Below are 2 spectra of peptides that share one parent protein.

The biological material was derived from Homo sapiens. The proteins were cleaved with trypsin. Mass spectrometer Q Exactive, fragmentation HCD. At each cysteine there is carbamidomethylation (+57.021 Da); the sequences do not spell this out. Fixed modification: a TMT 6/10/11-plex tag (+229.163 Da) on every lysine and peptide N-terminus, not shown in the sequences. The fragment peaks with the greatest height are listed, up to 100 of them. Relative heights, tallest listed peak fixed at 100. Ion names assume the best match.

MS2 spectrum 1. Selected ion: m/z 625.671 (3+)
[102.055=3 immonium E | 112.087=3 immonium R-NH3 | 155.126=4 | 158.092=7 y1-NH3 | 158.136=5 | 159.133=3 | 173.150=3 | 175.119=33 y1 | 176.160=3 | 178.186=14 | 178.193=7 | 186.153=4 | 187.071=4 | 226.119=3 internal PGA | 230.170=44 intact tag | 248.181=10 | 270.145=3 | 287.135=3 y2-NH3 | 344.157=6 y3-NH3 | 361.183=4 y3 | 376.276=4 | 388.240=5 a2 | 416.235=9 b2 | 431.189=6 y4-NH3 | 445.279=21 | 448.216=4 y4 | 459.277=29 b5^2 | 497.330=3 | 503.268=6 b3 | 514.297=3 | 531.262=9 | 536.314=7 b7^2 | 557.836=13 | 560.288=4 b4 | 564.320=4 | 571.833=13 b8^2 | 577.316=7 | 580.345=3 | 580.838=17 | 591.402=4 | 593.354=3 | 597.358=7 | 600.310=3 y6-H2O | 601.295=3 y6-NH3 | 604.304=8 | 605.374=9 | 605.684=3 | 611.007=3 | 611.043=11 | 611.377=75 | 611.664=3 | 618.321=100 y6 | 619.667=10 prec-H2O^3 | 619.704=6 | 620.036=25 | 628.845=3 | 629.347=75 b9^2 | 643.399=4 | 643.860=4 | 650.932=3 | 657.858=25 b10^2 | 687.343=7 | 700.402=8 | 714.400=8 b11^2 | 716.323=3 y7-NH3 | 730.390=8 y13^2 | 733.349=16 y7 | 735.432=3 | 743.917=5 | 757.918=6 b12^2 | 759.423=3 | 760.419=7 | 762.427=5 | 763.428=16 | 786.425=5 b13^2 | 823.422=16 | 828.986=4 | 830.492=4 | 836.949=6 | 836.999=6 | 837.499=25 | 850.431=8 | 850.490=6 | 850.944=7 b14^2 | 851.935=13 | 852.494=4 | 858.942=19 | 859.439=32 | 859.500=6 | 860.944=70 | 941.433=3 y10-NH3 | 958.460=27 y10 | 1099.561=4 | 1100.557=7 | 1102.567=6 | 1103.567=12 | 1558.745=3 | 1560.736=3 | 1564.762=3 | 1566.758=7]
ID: GESGKPGAN[+0.9840]GLSGER (confidence 0.99)

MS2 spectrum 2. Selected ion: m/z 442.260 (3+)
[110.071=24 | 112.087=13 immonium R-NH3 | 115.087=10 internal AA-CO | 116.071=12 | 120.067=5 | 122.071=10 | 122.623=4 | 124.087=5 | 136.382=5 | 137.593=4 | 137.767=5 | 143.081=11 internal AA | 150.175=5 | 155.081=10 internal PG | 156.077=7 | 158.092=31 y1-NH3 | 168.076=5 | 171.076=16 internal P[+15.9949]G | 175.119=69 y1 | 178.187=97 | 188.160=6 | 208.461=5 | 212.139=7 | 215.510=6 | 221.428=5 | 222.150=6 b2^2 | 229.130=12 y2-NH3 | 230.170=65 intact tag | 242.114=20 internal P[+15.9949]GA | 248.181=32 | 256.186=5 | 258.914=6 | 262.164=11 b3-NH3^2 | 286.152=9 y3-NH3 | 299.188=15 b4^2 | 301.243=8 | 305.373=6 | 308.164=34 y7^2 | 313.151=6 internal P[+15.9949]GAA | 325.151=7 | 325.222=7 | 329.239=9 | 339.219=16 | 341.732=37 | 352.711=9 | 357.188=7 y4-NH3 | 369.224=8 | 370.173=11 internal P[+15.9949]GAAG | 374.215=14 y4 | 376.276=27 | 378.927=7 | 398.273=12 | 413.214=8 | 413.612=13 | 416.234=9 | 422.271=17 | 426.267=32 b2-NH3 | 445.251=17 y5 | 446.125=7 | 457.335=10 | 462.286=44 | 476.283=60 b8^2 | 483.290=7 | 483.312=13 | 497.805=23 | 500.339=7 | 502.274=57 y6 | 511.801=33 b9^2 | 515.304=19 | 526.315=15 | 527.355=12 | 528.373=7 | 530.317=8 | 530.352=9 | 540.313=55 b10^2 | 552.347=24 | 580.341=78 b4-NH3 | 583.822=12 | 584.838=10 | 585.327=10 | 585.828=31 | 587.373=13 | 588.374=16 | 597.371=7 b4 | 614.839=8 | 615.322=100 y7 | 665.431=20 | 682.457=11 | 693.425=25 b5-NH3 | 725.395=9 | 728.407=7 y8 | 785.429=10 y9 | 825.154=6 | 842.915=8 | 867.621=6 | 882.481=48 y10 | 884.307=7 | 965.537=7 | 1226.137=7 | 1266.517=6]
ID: GRPGLP[+15.9949]GAAGAR (confidence 0.90)

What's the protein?
Collagen alpha-1(III) chain (COL3A1, P02461).

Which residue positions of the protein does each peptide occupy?
GRPGLPGAAGAR (309-320), GESGKPGANGLSGER (978-992).

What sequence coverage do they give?
27 of 1466 residues (2%).